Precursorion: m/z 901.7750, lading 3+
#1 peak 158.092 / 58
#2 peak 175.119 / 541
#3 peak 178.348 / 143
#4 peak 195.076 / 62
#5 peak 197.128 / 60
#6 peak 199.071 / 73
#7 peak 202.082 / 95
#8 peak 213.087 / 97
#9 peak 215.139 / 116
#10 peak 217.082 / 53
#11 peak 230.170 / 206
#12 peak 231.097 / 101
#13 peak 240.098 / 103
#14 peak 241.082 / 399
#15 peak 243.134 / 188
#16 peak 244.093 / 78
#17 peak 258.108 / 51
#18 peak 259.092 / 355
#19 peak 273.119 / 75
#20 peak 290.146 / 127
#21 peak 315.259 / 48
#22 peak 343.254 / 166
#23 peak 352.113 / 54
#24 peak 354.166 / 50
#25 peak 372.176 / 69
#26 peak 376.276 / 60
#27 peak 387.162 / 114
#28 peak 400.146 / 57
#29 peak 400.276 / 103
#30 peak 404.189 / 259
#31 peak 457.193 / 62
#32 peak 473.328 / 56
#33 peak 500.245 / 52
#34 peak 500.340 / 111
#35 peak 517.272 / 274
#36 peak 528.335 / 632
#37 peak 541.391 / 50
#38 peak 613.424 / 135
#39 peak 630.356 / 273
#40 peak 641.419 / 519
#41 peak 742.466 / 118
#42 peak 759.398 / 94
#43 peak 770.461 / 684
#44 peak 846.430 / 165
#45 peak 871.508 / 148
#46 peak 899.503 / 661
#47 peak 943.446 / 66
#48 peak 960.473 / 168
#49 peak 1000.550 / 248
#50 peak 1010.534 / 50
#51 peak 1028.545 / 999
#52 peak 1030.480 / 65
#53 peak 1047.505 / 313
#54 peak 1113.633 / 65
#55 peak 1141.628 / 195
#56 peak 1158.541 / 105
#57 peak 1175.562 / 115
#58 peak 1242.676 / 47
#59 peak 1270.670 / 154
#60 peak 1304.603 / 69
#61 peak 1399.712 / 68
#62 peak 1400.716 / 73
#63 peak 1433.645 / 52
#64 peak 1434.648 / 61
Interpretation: (+229.16)-LGQLEEELEEEQSNSELLNDR
P(correct): 99%
PTMs: a TMT 6/10/11-plex tag on the N-terminus
Monoisotopic mass: 2702.3086 Da
Precursor mass error: -2.0 ppm
Matched intensity: 93%
Protein: Myosin-14 (MYH14, Q7Z406)
Residues: 1755-1775
Species: Homo sapiens
Neutral mass: 2702.303 Da
Assigned peaks:
- y1-NH3, 158.09
- y1, 175.12
- int(SE-H2O), 199.07
- int(SN), 202.08
- int(LE-CO), 215.14
- int(SE), 217.08
- tag ion, 230.17
- int(EE-CO), 231.10
- int(EQ-H2O), 240.10
- int(EE-H2O), 241.08
- int(LE), 243.13
- int(EQ), 258.11
- int(EE), 259.09
- y2-NH3, 273.12
- y2, 290.15
- a1, 315.26
- b1, 343.25
- int(LEE-H2O), 354.17
- int(LEE), 372.18
- y3-NH3, 387.16
- b2, 400.28
- y3, 404.19
- y4-NH3, 500.25
- a3, 500.34
- y4, 517.27
- b3, 528.34
- a4, 613.42
- y5, 630.36
- b4, 641.42
- a5, 742.47
- y6, 759.40
- b5, 770.46
- y7, 846.43
- a6, 871.51
- b6, 899.50
- y8-NH3, 943.45
- y8, 960.47
- a7, 1000.55
- b7-H2O, 1010.53
- b7, 1028.55
- y9-NH3, 1030.48
- y9, 1047.51
- a8, 1113.63
- b8, 1141.63
- y10-NH3, 1158.54
- y10, 1175.56
- a9, 1242.68
- b9, 1270.67
- y11, 1304.60
- b10, 1399.71
- b10 isotope, 1400.72
- y12, 1433.65
- y12 isotope, 1434.65

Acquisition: Species listed for the study: Homo sapiens and Mus musculus. Conditions of this sample: material: patient-derived xenograft tumor; clinical group: ER-positive breast cancer; fraction: 05. Protein digestion was performed with trypsin. Instrument and fragmentation method: LTQ Orbitrap, HCD.